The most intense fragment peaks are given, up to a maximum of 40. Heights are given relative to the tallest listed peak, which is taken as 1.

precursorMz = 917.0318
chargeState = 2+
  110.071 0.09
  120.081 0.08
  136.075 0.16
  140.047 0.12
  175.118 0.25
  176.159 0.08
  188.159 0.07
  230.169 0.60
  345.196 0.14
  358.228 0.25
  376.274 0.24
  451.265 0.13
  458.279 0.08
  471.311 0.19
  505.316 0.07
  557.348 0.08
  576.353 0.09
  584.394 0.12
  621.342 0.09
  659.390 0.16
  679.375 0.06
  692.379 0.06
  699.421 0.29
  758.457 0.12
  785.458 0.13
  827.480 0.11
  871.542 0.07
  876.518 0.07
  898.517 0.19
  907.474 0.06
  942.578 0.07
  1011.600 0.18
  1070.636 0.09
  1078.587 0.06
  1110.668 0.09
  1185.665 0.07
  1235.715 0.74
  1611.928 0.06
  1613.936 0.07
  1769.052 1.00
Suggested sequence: (tmt)-QLLDQAIVM(ox)AEK(tmt) (99%)
Modifications: a TMT 6/10/11-plex tag on the N-terminus, oxidation on M9 and a TMT 6/10/11-plex tag on K12
Precursor error: +0.4 ppm
Intensity explained: 45%
Bonds covered: 11 of 11
Protein's organism: Nematostella vectensis
Neutral mass: 1832.049 Da
Order not shown by the fragments: none
Annotation:
- 230.169: intact tag
- 699.421: b(4)
- 358.228: b(1)
- 376.274: y(1)
- 471.311: b(2)
- 898.517: b(6)
- 1011.600: b(7)
- 659.390: y(4)-CH4SO
- 758.457: y(5)-CH4SO
- 584.394: b(3)
- 827.480: b(5)
- 576.353: y(3)
- 1110.668: b(8)
- 1070.636: y(8)-CH4SO
- 505.316: y(2)
- 871.542: y(6)-CH4SO
- 942.578: y(7)-CH4SO
- 1185.665: y(9)-CH4SO

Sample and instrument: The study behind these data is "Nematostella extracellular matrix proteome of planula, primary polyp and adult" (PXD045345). The sample was prepared from Nematostella vectensis. The sample: material: decellularized mesoglea (extracellular matrix). For digestion, trypsin was used. Recorded on Q Exactive.